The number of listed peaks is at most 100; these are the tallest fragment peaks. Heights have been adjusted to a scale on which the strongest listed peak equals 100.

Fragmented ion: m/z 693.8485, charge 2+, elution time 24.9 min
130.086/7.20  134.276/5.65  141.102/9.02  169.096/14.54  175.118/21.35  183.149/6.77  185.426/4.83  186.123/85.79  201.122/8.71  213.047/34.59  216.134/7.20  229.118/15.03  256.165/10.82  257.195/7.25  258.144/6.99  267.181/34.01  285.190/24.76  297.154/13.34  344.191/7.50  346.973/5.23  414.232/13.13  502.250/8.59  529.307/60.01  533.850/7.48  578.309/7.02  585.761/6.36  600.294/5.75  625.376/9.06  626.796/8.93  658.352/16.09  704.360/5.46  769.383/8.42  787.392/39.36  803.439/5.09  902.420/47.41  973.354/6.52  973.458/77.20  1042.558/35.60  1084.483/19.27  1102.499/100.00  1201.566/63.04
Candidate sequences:
* GKVEADEEPSAVR 99%
Matched intensity: 76%
Cleavages seen: 8 of 12
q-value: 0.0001
Protein's organism: Mus musculus
Fragment ions: y1 +R at 175.12, y5 at 529.31, y6 +E at 658.35, y7 +E at 787.39, y8 +D at 902.42, y9 +A at 973.46, y10 +E at 1102.50, y11 +V at 1201.57, b2 +GK at 186.12, b3 +V at 285.19, b4 +E at 414.23, b6 +AD at 600.29, y7-H2O at 769.38, y10-H2O at 1084.48, b2-NH3 at 169.10, b3-H2O at 267.18, a3 at 257.20, int VE-CO at 201.12, int VE at 229.12, int SAV at 258.14

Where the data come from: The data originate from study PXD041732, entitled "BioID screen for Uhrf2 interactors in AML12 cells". Sampled organism(s): Mus musculus. The sample was digested using trypsin. MS instrument: Q Exactive HF.